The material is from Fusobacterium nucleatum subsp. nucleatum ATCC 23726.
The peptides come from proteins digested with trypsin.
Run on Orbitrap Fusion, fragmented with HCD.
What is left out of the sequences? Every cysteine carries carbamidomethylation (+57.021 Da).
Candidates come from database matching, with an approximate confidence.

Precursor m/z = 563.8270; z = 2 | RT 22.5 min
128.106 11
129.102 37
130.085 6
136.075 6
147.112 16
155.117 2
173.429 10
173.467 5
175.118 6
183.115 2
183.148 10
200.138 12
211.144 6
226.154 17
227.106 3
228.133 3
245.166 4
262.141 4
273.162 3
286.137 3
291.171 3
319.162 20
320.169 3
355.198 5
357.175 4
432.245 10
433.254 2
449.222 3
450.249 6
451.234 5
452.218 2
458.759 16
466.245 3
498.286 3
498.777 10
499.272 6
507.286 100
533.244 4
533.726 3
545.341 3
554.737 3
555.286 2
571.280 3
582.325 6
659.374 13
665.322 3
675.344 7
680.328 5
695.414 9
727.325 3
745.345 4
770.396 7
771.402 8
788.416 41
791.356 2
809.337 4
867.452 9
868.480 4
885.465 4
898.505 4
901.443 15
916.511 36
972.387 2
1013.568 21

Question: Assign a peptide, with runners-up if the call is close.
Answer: IPKENLLGDK
Match probability: 99%

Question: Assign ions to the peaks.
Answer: 129.102 = y1-H2O, 130.085 = y1-NH3, 147.112 = y1, 183.148 = a2, 200.138 = internal NL-CO, 211.144 = b2, 226.154 = internal PK, 228.133 = internal NL, 262.141 = y2, 319.162 = y3, 355.198 = internal PKE, 357.175 = internal ENL, 432.245 = y4, 450.249 = y8-NH3++, 458.759 = y8++, 498.286 = y9-H2O++, 498.777 = y9-NH3++, 507.286 = y9++, 582.325 = b5, 659.374 = y6, 695.414 = b6, 770.396 = y7-H2O, 788.416 = y7, 898.505 = y8-H2O, 916.511 = y8, 1013.568 = y9

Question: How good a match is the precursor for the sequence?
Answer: Theory gives m/z 563.8270; the error is then +0.1 ppm.